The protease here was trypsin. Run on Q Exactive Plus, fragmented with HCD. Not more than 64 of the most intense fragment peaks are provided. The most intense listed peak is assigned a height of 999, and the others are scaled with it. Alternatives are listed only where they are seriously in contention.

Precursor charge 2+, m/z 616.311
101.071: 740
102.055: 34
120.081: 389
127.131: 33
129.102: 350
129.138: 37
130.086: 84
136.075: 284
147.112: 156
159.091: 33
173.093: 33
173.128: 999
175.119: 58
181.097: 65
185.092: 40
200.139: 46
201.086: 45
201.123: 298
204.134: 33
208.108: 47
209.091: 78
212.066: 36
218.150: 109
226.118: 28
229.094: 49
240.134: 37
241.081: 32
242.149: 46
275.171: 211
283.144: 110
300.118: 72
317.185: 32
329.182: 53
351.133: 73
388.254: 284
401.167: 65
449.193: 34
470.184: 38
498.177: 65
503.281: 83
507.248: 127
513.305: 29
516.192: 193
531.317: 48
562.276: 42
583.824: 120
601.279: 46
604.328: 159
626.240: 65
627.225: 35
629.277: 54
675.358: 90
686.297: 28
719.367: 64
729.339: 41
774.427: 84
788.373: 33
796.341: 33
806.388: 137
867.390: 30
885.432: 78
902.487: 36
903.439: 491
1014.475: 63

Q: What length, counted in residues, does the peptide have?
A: Peptide length = 12 residues.

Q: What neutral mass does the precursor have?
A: 1230.607 Da = 2 × (m/z − 1.00728).

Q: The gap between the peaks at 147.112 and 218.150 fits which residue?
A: Difference 71.038, in line with alanine (A) (residue mass 71.037).

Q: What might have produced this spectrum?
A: SLQPSDTDLGAK (confidence 0.99)

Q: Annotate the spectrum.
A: {"immonium Q": 101.07, "y1-H2O": 129.10, "y1-NH3": 130.09, "y1": 147.11, "a2": 173.13, "PS internal": 185.09, "y2-H2O": 200.14, "b2": 201.12, "y2": 218.15, "QP internal": 226.12, "LQ internal": 242.15, "y3": 275.17, "PSD internal": 300.12, "b3": 329.18, "y4": 388.25, "PSDT internal": 401.17, "y5": 503.28, "y10-H2O++": 507.25, "PSDTD internal": 516.19, "y6": 604.33, "PSDTDL internal": 629.28, "b7": 729.34, "y8-H2O": 788.37, "y8": 806.39, "y9-H2O": 885.43, "y9": 903.44, "b10": 1014.48}

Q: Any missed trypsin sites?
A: There are none.